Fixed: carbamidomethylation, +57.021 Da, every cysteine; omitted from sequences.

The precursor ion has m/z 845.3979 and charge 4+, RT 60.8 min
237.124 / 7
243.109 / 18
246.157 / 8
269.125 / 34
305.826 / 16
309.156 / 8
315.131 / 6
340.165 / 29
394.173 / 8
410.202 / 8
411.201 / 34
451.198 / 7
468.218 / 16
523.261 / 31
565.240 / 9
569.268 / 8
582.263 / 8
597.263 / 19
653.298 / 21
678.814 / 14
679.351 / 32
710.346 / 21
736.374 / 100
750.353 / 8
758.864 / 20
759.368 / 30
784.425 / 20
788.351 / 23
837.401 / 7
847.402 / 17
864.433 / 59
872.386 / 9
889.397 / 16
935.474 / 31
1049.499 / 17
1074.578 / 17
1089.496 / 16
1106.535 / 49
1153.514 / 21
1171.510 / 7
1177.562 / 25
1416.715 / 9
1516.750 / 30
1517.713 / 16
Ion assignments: a2 (237.124), GGQ internal (243.109), y2 (246.157), PGN internal (269.125), PPN internal (309.156), QGE internal (315.131), TPPN internal (410.202), PAGGQ internal (411.201), PAGGQG internal (468.218), y4 (523.261), y6 (679.351), y15 2+ (710.346), y7 (736.374), y16-NH3 2+ (750.353), y16 2+ (758.864), y16 2+ 13C (759.368), y8-NH3 (847.402), y8 (864.433), y9 (935.474), y10 (1049.499), y11-NH3 (1089.496), y11 (1106.535), b10 (1153.514), y12 (1177.562), y16 (1516.750)
Peptide: YTPPNTTYNTPAGGQGEIPGNAAGNAQGGVYNAR
Est. probability: 0.90
Calculated monoisotopic mass: 3377.5661 Da; Matched intensity: 71%; Backbone bonds with an ion: 12 of 33; Protein's organism: Toxoplasma gondii

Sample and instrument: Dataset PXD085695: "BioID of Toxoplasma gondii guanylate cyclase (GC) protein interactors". Species: Toxoplasma gondii RH. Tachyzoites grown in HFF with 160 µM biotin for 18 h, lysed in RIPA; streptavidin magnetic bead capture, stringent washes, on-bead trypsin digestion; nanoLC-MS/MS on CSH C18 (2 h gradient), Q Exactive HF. Conditions of this sample: strain: RH; material: tachyzoites (purified from human foreskin fibroblasts); treatment: biotin 160 µM; time: 18 h; medium: D10 medium on human foreskin fibroblasts; extract: streptavidin pull-down of biotinylated proteins, on-bead trypsin digest. Digestion of the proteins employed trypsin.